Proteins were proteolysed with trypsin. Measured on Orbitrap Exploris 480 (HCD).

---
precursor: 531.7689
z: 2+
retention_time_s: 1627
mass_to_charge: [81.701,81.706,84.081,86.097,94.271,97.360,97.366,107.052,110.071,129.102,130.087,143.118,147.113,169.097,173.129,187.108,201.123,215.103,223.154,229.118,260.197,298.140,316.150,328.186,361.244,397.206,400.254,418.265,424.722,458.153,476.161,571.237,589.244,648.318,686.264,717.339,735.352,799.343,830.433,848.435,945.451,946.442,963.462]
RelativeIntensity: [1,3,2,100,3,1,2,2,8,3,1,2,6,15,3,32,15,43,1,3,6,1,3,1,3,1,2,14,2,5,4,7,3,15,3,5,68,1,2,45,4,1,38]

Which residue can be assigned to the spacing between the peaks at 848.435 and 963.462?
Observed 115.027, residue mass 115.027, matched to aspartate (D).

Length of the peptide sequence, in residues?
It has 10 residues.

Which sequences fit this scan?
VDISDDGTIK - confident

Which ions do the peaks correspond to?
147.113: y1+
260.197: y2+
361.244: y3+
418.265: y4+
648.318: y6+
735.352: y7+
848.435: y8+
424.722: y8++
963.462: y9+
215.103: b2+
328.186: b3+
129.102: y1-H2O+
130.087: y1-NH3+
400.254: y4-H2O+
316.150: y6-NH3++
717.339: y7-H2O+
830.433: y8-H2O+
945.451: y9-H2O+
946.442: y9-NH3+
397.206: b4-H2O+
187.108: a2+
173.129: internal IS-CO
201.123: internal IS
229.118: internal DI
84.081: imm(K-NH3)
86.097: imm(L/I)

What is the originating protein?
Polyribonucleotide nucleotidyltransferase (pnp, A1B5P9), residues 591 to 600.